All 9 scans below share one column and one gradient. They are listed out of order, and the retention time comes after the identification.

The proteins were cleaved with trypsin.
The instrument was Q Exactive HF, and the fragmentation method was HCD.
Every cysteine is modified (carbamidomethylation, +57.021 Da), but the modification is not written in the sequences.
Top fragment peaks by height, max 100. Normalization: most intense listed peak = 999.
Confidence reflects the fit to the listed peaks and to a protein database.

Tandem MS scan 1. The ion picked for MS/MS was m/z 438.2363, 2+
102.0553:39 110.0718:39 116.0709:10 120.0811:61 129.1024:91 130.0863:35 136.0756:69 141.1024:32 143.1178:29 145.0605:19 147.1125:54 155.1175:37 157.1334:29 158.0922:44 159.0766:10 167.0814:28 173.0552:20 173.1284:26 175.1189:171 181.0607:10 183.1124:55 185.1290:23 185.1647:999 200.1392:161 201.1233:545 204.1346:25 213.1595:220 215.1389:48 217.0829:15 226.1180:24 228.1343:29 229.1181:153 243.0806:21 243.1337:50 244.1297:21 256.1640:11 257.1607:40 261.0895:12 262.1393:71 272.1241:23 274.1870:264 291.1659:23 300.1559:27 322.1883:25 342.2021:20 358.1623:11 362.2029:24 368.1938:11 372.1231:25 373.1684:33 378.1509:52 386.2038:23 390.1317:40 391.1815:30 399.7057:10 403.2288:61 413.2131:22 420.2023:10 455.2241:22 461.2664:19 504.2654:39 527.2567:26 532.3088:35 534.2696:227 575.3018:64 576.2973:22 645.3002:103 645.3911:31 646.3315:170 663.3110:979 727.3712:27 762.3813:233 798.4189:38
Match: LVEMEVR - secure, 99%
Peak labels:
a2 185.1647
y5 663.3110
int. VE-CO 201.1233
y2 274.1870
y6 762.3813
y4 534.2696
b2 213.1595
y1 175.1189
int. VE 229.1181
y5-H2O 645.3002
y3 403.2288
y1-NH3 158.0922
int. EME 390.1317
y2-NH3 257.1607
imm. E 102.0553
int. EME-H2O 372.1231
y3-NH3 386.2038
int. EM-H2O 243.0806
b3 342.2021
int. EM 261.0895
tR = 52.1 min

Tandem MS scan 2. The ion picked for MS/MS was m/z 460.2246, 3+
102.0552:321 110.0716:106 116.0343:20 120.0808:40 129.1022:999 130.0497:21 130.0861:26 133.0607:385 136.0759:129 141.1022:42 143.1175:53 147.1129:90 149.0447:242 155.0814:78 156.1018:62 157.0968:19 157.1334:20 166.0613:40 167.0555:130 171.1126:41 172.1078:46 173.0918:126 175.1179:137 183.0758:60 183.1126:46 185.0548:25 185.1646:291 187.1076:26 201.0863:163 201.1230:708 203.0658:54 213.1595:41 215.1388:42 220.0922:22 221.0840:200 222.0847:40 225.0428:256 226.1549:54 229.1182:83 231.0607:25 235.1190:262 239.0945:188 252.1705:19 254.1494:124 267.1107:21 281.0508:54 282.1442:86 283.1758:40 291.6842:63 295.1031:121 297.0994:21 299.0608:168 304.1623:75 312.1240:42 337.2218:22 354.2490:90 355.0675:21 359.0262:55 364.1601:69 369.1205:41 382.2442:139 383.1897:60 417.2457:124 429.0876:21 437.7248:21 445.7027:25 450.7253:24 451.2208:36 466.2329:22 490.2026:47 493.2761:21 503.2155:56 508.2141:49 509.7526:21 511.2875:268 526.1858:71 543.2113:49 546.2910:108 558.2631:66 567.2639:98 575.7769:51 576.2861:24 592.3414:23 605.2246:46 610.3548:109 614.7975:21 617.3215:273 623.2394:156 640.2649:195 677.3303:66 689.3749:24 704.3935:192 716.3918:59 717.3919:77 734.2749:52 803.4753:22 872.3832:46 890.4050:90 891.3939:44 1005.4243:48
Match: DIKPGVEPHEGSN - secure, 99%
Peak labels:
a2 201.1230
y1 133.0607
imm. E 102.0552
b5 511.2875
y6 640.2649
y6-NH3 623.2394
int. KPGV 382.2442
int. PGV 254.1494
b6 610.3548
imm. H 110.0716
y11-NH3^2+ 567.2639
b2 229.1182
y5-NH3 526.1858
int. EPH 364.1601
int. PGVE 383.1897
y10-NH3^2+ 503.2155
y2-NH3 203.0658
y11^2+ 575.7769
y5 543.2113
int. PHEGS 508.2141
y10-NH3 1005.4243
y6-NH3^2+ 312.1240
int. KPG 283.1758
b6-H2O 592.3414
y2 220.0922
b5-H2O 493.2761
b12-H2O^2+ 614.7975
y1-NH3 116.0343
tR = 32.6 min

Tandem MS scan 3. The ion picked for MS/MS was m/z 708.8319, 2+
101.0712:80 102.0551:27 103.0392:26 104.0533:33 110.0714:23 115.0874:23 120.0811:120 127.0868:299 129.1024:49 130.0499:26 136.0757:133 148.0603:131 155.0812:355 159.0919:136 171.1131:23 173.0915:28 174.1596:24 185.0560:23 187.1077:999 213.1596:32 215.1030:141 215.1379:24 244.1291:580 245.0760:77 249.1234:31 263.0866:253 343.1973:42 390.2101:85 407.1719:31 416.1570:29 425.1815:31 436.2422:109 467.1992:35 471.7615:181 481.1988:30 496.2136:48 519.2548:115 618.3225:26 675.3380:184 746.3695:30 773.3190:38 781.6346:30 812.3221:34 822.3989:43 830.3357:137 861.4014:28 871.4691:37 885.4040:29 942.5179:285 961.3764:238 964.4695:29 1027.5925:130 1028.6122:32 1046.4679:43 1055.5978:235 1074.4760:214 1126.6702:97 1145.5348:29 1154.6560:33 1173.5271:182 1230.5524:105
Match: ETHGAGGYGMLVGPA - secure, 99%
Peak labels:
y2 187.1077
y3 244.1291
int. GP 155.0812
int. GP-CO 127.0868
b10 961.3764
b11 1074.4760
b12 1173.5271
b9 830.3357
imm. Y 136.0757
b13 1230.5524
b5 496.2136
a11 1046.4679
y4 343.1973
b8 773.3190
b9-H2O 812.3221
imm. M 104.0533
int. LV 213.1596
b4 425.1815
b4-H2O 407.1719
b10^2+ 481.1988
a12 1145.5348
a1 102.0551
imm. H 110.0714
tR = 81.0 min

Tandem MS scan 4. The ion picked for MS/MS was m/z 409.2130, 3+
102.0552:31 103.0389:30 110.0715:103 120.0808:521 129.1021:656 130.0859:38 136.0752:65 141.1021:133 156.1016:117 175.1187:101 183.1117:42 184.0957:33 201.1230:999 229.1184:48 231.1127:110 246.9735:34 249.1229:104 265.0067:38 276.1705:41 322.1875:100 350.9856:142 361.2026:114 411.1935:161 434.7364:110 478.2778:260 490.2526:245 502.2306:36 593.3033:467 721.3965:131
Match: DIEFKDGVFR - secure, 99%
Peak labels:
a2 201.1230
imm. F 120.0808
y5 593.3033
y4 478.2778
y8-H2O^2+ 490.2526
y6 721.3965
y6^2+ 361.2026
y7^2+ 434.7364
y1 175.1187
y2 322.1875
b2 229.1184
int. FK 276.1705
imm. E 102.0552
tR = 89.7 min

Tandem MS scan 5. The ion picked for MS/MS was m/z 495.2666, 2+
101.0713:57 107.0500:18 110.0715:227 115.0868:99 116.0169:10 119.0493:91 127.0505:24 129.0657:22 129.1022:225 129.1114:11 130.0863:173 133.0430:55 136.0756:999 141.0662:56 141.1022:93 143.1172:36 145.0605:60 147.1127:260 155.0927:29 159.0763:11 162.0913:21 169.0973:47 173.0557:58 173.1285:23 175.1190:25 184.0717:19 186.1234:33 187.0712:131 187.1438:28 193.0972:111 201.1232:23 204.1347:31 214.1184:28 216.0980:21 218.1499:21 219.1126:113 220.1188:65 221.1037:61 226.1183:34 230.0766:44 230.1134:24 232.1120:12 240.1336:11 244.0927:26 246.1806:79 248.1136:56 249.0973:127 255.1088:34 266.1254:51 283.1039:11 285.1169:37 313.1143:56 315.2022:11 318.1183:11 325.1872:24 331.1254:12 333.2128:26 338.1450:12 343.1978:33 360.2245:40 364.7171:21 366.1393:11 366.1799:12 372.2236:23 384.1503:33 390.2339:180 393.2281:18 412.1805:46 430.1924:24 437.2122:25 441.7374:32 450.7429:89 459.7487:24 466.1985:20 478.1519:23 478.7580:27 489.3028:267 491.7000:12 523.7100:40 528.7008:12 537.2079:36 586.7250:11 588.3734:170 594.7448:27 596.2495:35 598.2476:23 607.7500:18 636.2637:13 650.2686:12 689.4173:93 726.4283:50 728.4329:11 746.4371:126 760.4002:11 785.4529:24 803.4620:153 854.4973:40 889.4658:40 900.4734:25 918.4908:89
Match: AN(+0.98)GGTVVGSVK - secure, 99%
Peak labels:
y5 489.3028
y1 147.1127
y1-H2O 129.1022
y4 390.2339
y1-NH3 130.0863
y6 588.3734
y9 803.4620
b2 187.0712
y8 746.4371
y7 689.4173
y10 918.4908
y10-H2O^2+ 450.7429
y2 246.1806
int. N(+0.98)GG 230.0766
int. VVGS 343.1978
b5-H2O 384.1503
b3 244.0927
y3 333.2128
y10-H2O 900.4734
y10^2+ 459.7487
y9-H2O 785.4529
y4-H2O 372.2236
y8-H2O^2+ 364.7171
a3 216.0980
y9-H2O^2+ 393.2281
int. N(+0.98)GGT 331.1254
a2 159.0763
b4-H2O 283.1039
y8-H2O 728.4329
y3-H2O 315.2022
tR = 31.5 min

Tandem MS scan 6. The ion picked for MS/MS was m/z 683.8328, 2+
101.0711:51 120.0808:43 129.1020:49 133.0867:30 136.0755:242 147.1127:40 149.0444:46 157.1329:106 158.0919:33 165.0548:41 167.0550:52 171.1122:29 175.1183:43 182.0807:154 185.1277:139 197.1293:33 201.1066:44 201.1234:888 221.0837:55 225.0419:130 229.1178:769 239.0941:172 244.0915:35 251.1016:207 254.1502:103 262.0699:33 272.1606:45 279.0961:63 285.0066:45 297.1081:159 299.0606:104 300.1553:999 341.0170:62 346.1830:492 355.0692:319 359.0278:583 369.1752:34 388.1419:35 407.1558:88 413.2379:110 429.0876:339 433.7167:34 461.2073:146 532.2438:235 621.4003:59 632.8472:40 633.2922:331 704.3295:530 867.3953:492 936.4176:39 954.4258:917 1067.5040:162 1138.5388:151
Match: DIALSYATAN(+0.98)GGGR - secure, 99%
Peak labels:
b3 300.1553
y10 954.4258
a2 201.1234
b2 229.1178
y8 704.3295
y4 346.1830
y9 867.3953
y7 633.2922
imm. Y 136.0755
y6 532.2438
int. SY 251.1016
y11 1067.5040
y12 1138.5388
y5 461.2073
int. IA 185.1277
b4 413.2379
int. IA-CO 157.1329
a3 272.1606
y1 175.1183
y10-H2O 936.4176
int. AN(+0.98)G 244.0915
y1-NH3 158.0919
tR = 69.7 min

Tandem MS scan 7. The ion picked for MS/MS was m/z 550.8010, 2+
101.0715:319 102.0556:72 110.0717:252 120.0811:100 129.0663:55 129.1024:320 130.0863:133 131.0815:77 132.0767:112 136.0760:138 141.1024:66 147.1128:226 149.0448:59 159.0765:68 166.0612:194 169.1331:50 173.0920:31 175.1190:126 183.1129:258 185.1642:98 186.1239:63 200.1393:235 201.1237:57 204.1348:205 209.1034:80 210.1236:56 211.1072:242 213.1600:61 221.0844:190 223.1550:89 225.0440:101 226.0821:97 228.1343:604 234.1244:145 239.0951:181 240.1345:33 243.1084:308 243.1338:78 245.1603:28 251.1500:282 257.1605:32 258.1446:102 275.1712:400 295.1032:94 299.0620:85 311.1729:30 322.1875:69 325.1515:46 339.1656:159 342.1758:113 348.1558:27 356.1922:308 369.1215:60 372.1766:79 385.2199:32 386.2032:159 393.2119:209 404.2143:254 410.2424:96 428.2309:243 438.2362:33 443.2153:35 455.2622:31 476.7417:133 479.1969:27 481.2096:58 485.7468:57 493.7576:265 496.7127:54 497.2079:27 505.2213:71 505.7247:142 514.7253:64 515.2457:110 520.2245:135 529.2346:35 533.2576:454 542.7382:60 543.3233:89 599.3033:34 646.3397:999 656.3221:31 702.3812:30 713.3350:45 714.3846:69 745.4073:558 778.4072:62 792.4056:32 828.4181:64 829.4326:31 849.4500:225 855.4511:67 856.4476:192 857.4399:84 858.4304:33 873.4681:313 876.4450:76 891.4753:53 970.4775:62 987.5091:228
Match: INQVIEEAGK - secure, 99%
Peak labels:
y6 646.3397
b2 228.1343
y7 745.4073
y5 533.2576
y3 275.1712
y1-H2O 129.1024
imm. Q 101.0715
y8 873.4681
int. NQ 243.1084
b3 356.1922
y4 404.2143
y8-H2O^2+ 428.2309
b2-NH3 211.1072
a2 200.1393
y9 987.5091
y1 147.1128
y2 204.1348
y8-NH3 856.4476
b3-NH3 339.1656
y4-H2O 386.2032
y1-NH3 130.0863
int. NQV 342.1758
y5-H2O 515.2457
y3-NH3 258.1446
int. VI-CO 185.1642
int. IEE 372.1766
int. IE 243.1338
imm. E 102.0556
y8-H2O 855.4511
y2-H2O 186.1239
y9-NH3 970.4775
int. VI 213.1600
y9-NH3^2+ 485.7468
b2-H2O 210.1236
int. AG 129.0663
int. IEEA 443.2153
b4-NH3 438.2362
y3-H2O 257.1605
b4 455.2622
tR = 39.9 min

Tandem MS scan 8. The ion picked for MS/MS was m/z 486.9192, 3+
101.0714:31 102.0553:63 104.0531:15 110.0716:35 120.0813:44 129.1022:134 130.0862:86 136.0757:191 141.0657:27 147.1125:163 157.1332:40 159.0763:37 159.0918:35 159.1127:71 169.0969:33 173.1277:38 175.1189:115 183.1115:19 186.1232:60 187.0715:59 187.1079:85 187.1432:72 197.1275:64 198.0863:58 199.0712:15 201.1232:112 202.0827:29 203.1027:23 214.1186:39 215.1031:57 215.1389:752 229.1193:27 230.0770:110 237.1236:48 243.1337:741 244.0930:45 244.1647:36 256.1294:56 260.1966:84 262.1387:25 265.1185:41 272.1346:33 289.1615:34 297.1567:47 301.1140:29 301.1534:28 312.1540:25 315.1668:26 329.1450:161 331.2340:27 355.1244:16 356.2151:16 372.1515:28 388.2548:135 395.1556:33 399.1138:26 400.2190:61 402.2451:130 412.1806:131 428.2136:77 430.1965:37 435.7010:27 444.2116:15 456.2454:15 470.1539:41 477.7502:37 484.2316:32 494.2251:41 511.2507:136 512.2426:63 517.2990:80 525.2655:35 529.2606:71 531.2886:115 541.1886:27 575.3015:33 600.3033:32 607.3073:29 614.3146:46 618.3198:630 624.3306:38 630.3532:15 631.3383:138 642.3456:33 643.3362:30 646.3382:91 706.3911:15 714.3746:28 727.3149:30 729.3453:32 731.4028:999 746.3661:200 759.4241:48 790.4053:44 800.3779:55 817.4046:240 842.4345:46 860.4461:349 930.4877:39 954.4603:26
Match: VDNVTIADNEGALK - secure, 99%
Peak labels:
y8 817.4046
y7 746.3661
y1 147.1125
b3 329.1450
y6 631.3383
b5-H2O 511.2507
y4 388.2548
y1-H2O 129.1022
y1-NH3 130.0862
a2 187.1079
y2 260.1966
y5 517.2990
b4 428.2136
b5 529.2606
imm. E 102.0553
a4 400.2190
b2 215.1031
y8-NH3 800.3779
int. NVT-H2O 297.1567
y6-NH3 614.3146
y9 930.4877
b6-H2O 624.3306
b6 642.3456
y7-NH3 729.3453
int. ADN 301.1140
a3 301.1534
int. NEGA 372.1515
y3 331.2340
int. NVT 315.1668
tR = 63.2 min

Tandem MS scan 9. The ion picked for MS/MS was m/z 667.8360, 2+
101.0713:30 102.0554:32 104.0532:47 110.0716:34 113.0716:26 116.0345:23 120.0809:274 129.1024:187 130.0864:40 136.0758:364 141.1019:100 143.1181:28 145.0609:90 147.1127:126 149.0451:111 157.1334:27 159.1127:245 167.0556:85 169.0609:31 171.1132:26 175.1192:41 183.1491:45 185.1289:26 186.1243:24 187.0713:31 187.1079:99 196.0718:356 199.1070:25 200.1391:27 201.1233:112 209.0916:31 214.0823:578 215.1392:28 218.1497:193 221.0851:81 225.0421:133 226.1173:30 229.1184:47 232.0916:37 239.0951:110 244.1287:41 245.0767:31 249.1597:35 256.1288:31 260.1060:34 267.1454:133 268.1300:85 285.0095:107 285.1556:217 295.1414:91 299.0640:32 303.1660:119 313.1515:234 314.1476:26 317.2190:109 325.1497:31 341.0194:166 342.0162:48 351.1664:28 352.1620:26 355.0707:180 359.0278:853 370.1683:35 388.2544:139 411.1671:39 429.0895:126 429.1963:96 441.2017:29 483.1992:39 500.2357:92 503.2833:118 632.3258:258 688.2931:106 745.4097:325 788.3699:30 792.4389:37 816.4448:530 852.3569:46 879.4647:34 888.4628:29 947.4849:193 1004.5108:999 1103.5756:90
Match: GSSVGMALEDAVAK - secure, 99%
Peak labels:
y10 1004.5108
b3-H2O 214.0823
y8 816.4448
y7 745.4097
y6 632.3258
int. SV-CO 159.1127
b4-H2O 313.1515
y2 218.1497
y9 947.4849
y1-H2O 129.1024
y4 388.2544
y1 147.1127
y5 503.2833
y2-NH3 201.1233
y3 317.2190
int. SV 187.1079
int. ALED 429.1963
b2 145.0609
y11 1103.5756
imm. M 104.0532
int. SVG 244.1287
y1-NH3 130.0864
b3 232.0916
b5-H2O 370.1683
int. GMA 260.1060
imm. E 102.0554
int. DA 187.0713
int. ED 245.0767
int. SVG-H2O 226.1173
int. AV-CO 143.1181
int. AL-CO 157.1334
y2-H2O 200.1391
int. AV 171.1132
int. AL 185.1289
tR = 86.0 min